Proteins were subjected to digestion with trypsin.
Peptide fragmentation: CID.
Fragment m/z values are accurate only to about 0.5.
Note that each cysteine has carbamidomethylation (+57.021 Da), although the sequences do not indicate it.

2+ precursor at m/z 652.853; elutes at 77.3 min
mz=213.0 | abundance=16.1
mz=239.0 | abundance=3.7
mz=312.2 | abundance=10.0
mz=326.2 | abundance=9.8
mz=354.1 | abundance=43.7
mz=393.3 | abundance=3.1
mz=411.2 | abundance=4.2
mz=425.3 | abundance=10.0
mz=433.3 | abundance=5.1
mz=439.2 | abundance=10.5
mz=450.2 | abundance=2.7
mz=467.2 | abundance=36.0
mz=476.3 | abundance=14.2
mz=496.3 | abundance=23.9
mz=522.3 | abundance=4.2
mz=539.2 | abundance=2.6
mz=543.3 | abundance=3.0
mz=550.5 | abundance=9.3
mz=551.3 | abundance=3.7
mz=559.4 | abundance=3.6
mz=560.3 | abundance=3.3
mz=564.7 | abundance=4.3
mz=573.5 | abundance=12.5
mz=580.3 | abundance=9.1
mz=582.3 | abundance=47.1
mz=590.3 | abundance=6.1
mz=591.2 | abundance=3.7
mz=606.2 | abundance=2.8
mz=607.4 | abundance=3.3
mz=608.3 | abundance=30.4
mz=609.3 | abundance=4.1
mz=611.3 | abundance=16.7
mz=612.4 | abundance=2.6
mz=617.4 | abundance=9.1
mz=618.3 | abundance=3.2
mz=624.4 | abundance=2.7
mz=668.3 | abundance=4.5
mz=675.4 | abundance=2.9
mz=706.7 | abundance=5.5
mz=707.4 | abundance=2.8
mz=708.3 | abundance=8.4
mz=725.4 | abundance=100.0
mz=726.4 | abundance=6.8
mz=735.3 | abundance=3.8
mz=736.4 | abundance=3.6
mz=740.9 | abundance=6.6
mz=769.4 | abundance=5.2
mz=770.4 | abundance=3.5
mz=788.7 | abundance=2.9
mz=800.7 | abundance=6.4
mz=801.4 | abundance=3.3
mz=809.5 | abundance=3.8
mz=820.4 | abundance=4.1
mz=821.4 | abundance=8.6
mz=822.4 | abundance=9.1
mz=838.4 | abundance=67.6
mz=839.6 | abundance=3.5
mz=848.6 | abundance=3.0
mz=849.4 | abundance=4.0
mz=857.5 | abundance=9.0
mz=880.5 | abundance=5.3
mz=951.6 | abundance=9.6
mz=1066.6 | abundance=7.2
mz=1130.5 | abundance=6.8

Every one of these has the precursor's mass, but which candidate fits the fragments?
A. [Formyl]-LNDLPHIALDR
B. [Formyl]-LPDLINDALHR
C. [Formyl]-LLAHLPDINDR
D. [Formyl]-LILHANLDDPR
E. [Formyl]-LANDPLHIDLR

The peptide is [Formyl]-LPDLINDALHR (B). Totals of matched b and y ions: 4 for A, 17 for B, 4 for C, 3 for D and 4 for E.

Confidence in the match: probable
Ions assigned: 239.0 -> b2, 312.2 -> y2, 326.2 -> a3, 354.1 -> b3, 425.3 -> y3, 439.2 -> a4, 467.2 -> b4, 476.3 -> y8²⁺, 496.3 -> y4, 573.5 -> y10-H2O²⁺, 580.3 -> b5, 582.3 -> y10²⁺, 611.3 -> y5, 612.4 -> y5+i, 708.3 -> y6-NH3, 725.4 -> y6, 726.4 -> y6+i, 809.5 -> b7, 820.4 -> y7-H2O, 821.4 -> y7-NH3, 838.4 -> y7, 839.6 -> y7+i, 880.5 -> b8, 951.6 -> y8, 1066.6 -> y9, 1130.5 -> b10